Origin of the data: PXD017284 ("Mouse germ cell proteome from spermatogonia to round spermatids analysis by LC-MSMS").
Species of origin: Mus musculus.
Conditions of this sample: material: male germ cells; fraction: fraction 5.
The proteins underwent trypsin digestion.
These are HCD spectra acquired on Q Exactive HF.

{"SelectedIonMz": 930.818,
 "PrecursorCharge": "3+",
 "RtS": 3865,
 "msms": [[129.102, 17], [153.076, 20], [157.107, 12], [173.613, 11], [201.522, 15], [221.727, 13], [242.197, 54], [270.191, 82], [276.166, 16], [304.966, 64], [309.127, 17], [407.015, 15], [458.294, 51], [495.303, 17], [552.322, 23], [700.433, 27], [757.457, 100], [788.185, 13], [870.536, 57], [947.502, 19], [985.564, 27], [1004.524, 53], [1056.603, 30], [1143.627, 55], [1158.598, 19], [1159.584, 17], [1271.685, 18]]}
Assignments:
* 157.11 = y_1-H2O
* 242.20 = a_2
* 270.19 = b_2
* 276.17 = y_2
* 495.30 = b_5
* 552.32 = b_6
* 700.43 = y_6
* 757.46 = y_7
* 870.54 = y_8
* 947.50 = b_11
* 985.56 = y_9
* 1004.52 = b_12
* 1056.60 = y_10
* 1143.63 = y_11
* 1158.60 = b_14
* 1271.69 = y_12
ID: RIPGAGPGPGSGPGPTYQSADLGPTLLTR (99%)
Modified residues: none; Chemical formula: C122H196N36O39; Theoretical neutral mass: 2789.4460 Da; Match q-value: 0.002; Protein: Peroxisomal membrane protein PEX13 (Pex13, Q9D0K1); Taxon: Mus musculus; Measured neutral mass: 2789.432 Da; Order not shown by the fragments: R1-I2, P3-A5, P7-S11, P13-G14, P15-Y17, P24-L27, T28-R29